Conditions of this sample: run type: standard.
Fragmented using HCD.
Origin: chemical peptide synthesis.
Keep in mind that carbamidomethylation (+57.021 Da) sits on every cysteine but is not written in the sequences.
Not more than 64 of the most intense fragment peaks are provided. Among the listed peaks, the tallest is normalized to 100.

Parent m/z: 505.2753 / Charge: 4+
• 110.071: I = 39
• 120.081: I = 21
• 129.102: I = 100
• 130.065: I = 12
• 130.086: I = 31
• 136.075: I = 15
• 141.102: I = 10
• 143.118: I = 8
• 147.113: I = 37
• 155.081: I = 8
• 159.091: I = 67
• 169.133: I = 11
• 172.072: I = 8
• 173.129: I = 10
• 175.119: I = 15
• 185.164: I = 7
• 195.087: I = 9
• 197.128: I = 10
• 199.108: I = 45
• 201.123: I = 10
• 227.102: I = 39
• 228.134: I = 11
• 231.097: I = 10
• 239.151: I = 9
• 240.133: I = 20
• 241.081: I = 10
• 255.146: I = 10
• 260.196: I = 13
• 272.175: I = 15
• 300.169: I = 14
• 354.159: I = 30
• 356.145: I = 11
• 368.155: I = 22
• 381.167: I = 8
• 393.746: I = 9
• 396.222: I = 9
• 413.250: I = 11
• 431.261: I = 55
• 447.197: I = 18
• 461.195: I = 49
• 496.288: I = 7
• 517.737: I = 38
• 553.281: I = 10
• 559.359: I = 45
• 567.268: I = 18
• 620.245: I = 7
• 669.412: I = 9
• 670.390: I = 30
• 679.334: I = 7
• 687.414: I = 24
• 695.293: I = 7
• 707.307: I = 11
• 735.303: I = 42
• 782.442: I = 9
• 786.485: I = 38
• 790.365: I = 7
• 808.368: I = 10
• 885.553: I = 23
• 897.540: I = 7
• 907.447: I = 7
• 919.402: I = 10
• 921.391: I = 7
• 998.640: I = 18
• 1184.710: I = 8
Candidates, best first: {"VPEEGQGHWLVVQKGNLK": "99%"}
Chemical formula: C91H144N26O26; Error: -1.2 ppm; Share of listed intensity explained: 50%; Order not fixed by the main ion series: V1-P2, G5-H8, G15-N16
Fragment annotation:
• 110.071: I = 39 imm(H)
• 120.081: I = 21 ?
• 129.102: I = 100 y1-H2O
• 130.065: I = 12 ?
• 130.086: I = 31 y1-NH3
• 136.075: I = 15 ?
• 141.102: I = 10 ?
• 143.118: I = 8 ?
• 147.113: I = 37 y1
• 155.081: I = 8 ?
• 159.091: I = 67 imm(W)
• 169.133: I = 11 a2
• 172.072: I = 8 ?
• 173.129: I = 10 ?
• 175.119: I = 15 ?
• 185.164: I = 7 ?
• 195.087: I = 9 ?
• 197.128: I = 10 b2
• 199.108: I = 45 ?
• 201.123: I = 10 ?
• 227.102: I = 39 ?
• 228.134: I = 11 ?
• 231.097: I = 10 ?
• 239.151: I = 9 ?
• 240.133: I = 20 ?
• 241.081: I = 10 ?
• 255.146: I = 10 ?
• 260.196: I = 13 y2
• 272.175: I = 15 ?
• 300.169: I = 14 int KGN
• 354.159: I = 30 ?
• 356.145: I = 11 int PEE
• 368.155: I = 22 ?
• 381.167: I = 8 int GHW
• 393.746: I = 9 y7^2
• 396.222: I = 9 ?
• 413.250: I = 11 y4-H2O
• 431.261: I = 55 y4
• 447.197: I = 18 ?
• 461.195: I = 49 ?
• 496.288: I = 7 ?
• 517.737: I = 38 ?
• 553.281: I = 10 ?
• 559.359: I = 45 y5
• 567.268: I = 18 b10^2
• 620.245: I = 7 ?
• 669.412: I = 9 ?
• 670.390: I = 30 y6-NH3
• 679.334: I = 7 ?
• 687.414: I = 24 y6
• 695.293: I = 7 ?
• 707.307: I = 11 ?
• 735.303: I = 42 ?
• 782.442: I = 9 y14^2
• 786.485: I = 38 y7
• 790.365: I = 7 ?
• 808.368: I = 10 ?
• 885.553: I = 23 y8
• 897.540: I = 7 ?
• 907.447: I = 7 ?
• 919.402: I = 10 ?
• 921.391: I = 7 ?
• 998.640: I = 18 y9
• 1184.710: I = 8 y10